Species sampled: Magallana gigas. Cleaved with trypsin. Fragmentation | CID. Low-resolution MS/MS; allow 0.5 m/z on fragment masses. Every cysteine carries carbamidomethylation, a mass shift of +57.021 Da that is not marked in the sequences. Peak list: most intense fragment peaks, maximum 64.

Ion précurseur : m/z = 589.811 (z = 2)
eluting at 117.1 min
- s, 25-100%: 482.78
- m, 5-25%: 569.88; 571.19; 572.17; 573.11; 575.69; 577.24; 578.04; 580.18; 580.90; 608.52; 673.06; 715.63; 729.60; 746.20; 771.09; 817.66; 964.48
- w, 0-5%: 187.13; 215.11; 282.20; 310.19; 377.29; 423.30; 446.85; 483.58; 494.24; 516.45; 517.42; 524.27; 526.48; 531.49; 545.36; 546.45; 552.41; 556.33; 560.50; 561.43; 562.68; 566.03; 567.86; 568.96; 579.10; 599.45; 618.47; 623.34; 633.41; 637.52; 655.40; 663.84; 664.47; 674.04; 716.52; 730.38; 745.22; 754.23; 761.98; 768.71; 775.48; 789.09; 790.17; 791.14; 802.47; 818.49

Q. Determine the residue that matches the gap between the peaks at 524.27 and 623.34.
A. The gap equals 99.07 and corresponds to valine (V), which has a residue mass of 99.07.

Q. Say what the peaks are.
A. [(187.13, "a2+"), (215.11, "b2+"), (482.78, "y8++"), (524.27, "y4+"), (556.33, "b5+"), (580.90, "p-H2O++"), (623.34, "y5+"), (655.40, "b6+"), (754.23, "y6+"), (964.48, "y8+")]

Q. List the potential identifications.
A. DVPLMVFETK
Est. probability: 95%